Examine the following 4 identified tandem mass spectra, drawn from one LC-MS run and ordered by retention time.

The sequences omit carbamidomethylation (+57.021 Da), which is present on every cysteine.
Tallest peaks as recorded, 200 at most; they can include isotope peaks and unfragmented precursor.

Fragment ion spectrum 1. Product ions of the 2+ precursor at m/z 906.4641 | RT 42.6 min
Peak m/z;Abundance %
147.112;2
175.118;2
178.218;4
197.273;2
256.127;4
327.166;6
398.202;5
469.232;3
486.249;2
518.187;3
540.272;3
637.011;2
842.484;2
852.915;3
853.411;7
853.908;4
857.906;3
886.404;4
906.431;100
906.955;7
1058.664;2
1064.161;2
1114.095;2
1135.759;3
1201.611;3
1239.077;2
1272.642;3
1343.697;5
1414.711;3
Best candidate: (+42.01)-AAAAAAAAEQQSSNGPVKK (confidence 90%)
Modifications: acetylation on the N-terminus
Formula: C75H126N24O28
Monoisotopic mass: 1810.9173 Da
Precursor error: -2.0 ppm
Protein's organism: Homo sapiens
Neutral mass: 1810.914 Da
Stretches of unproven order: A1-A3, E9-K18
Annotation: 147.112 y1+, 256.127 b3+, 327.166 b4+, 398.202 b5+, 469.232 b6+, 540.272 b7+, 1201.611 y11+, 1272.642 y12+, 1343.697 y13+, 1414.711 y14+

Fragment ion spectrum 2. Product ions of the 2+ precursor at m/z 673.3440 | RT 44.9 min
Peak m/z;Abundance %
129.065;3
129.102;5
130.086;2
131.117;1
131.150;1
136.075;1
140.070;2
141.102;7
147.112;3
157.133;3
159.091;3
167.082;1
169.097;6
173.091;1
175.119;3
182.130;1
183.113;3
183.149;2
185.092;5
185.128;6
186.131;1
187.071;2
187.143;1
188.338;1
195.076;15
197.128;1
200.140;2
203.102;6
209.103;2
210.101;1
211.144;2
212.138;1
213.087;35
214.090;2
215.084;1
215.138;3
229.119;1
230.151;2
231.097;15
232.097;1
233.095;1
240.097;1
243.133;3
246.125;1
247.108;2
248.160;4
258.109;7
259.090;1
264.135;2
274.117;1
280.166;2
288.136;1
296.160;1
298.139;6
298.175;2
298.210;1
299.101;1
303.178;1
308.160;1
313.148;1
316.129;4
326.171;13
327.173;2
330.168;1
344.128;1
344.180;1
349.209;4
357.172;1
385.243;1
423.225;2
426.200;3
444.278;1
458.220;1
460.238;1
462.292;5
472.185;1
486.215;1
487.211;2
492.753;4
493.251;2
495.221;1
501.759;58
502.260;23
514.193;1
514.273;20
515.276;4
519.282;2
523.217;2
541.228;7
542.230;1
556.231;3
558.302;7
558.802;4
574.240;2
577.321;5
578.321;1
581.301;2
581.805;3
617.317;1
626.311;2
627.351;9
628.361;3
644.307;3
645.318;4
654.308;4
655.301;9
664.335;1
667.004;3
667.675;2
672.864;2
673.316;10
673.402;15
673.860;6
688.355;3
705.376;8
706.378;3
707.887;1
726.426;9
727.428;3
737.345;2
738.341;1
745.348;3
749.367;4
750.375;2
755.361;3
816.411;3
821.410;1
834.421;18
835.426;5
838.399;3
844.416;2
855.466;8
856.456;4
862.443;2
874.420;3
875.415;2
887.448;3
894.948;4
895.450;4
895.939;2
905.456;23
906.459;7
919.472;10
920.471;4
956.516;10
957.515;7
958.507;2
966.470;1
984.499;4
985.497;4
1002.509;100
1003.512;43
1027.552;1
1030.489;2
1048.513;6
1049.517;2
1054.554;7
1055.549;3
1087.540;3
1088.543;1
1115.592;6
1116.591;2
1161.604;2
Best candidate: ETLPAEQDLTTK (confidence 99%)
Modifications: none
Formula: C57H96N14O23
Monoisotopic mass: 1344.6773 Da
Precursor error: -2.8 ppm
Protein's organism: Homo sapiens
Neutral mass: 1344.673 Da
Stretches of unproven order: E1-T2
Annotation: 129.102 y1-H2O+, 130.086 y1-NH3+, 141.102 internal-PA-CO, 147.112 y1+, 169.097 internal-PA, 183.149 internal-LP-CO, 187.143 internal-TL-CO, 197.128 internal-TL-H2O, 203.102 a2+, 211.144 internal-LP, 213.087 b2-H2O+, 214.090 b2-H2O+ isotope, 215.138 internal-TL, 229.119 internal-DL, 230.151 y2-H2O+, 231.097 b2+, 248.160 y2+, 298.139 internal-PAE, 326.171 b3-H2O+, 327.173 b3-H2O+ isotope, 330.168 internal-DLT, 344.180 b3+, 349.209 y3+, 423.225 b4-H2O+, 426.200 internal-PAEQ, 444.278 y4-H2O+, 458.220 internal-QDLT, 462.292 y4+, 492.753 y9-H2O++, 493.251 y9-H2O++ isotope, 501.759 y9++, 502.260 y9++ isotope, 541.228 internal-PAEQD, 542.230 internal-PAEQD isotope, 558.302 y10++, 558.802 y10++ isotope, 577.321 y5+, 578.321 y5+ isotope, 654.308 internal-PAEQDL, 664.335 parent-H2O++, 688.355 y6-NH3+, 705.376 y6+, 706.378 y6+ isotope, 816.411 y7-H2O+, 834.421 y7+, 835.426 y7+ isotope, 887.448 y8-H2O+, 905.456 y8+, 906.459 y8+ isotope, 984.499 y9-H2O+, 985.497 y9-H2O+ isotope, 1002.509 y9+, 1003.512 y9+ isotope, 1115.592 y10+, 1116.591 y10+ isotope
Probable second peptide in the scan: AGEMTEVLPNQR, 2+, precursor 672.83. Ions: 129.065 b2+, 175.119 y1+, 258.109 b3+, 303.178 y2+, 514.273 y4+, 726.426 y6+, 855.466 y7+, 956.516 y8+

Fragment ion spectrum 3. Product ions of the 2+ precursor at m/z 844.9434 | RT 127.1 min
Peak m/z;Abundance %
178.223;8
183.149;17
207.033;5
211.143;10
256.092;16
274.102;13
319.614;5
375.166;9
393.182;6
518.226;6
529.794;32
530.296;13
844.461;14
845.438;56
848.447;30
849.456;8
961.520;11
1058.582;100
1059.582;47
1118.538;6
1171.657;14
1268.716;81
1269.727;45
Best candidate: DGTFPLPIGESVTVTR (confidence 90%)
Modifications: none
Formula: C75H121N19O25
Monoisotopic mass: 1687.8781 Da
Precursor error: -3.5 ppm
Protein's organism: Homo sapiens
Neutral mass: 1687.872 Da
Stretches of unproven order: D1-T3, G9-R16
Annotation: 183.149 internal-PL-CO, 211.143 internal-PL, 256.092 b3-H2O+, 274.102 b3+, 518.226 b5+, 529.794 y10++, 530.296 y10++ isotope, 848.447 y8+, 849.456 y8+ isotope, 961.520 y9+, 1058.582 y10+, 1059.582 y10+ isotope, 1171.657 y11+, 1268.716 y12+, 1269.727 y12+ isotope

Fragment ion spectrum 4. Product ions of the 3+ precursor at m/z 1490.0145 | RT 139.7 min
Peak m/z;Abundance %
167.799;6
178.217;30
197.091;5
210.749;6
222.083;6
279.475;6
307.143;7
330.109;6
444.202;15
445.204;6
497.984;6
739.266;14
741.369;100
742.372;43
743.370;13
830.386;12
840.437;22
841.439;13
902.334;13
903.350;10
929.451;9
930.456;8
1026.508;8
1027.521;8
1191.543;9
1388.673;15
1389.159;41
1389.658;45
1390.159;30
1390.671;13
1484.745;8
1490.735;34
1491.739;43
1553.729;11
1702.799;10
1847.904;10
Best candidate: NYM(+15.99)DAQYYGEIGIGTPPQCFTVVFDTGSSNLWVPSIHCK (confidence 90%)
Modifications: oxidation on M3
Formula: C200H291N49O62S3
Monoisotopic mass: 4467.0286 Da
Precursor error: -1.6 ppm
Protein's organism: Homo sapiens
Neutral mass: 4467.022 Da
Stretches of unproven order: N1-Q6, Y8-T15, P16-V23, F24-T26, G27-L31, P34-I36, C38-K39
Annotation: 307.143 y2+, 444.202 y3+, 445.204 y3+ isotope, 739.266 b6+, 741.369 y6+, 742.372 y6+ isotope, 743.370 y6+ 2nd isotope, 840.437 y7+, 841.439 y7+ isotope, 902.334 b7+, 1026.508 y8+, 1027.521 y8+ isotope, 1388.673 y24++, 1484.745 y13+, 1847.904 y16+

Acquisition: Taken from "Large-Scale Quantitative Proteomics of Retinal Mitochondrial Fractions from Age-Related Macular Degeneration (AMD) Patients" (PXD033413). Derived from Homo sapiens. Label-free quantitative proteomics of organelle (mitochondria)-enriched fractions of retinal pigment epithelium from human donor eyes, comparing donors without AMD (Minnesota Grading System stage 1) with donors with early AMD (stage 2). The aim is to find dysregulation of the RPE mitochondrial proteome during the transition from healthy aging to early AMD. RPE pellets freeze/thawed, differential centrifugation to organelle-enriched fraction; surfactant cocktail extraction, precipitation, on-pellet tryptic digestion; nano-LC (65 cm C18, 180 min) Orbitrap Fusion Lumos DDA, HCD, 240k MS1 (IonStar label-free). Recorded for this sample: material: retinal pigment epithelium, organelle-enriched fraction; clinical group: no AMD (Minnesota Grading System stage 1). The sample was digested using trypsin. Mass spectrometer: Orbitrap Fusion Lumos.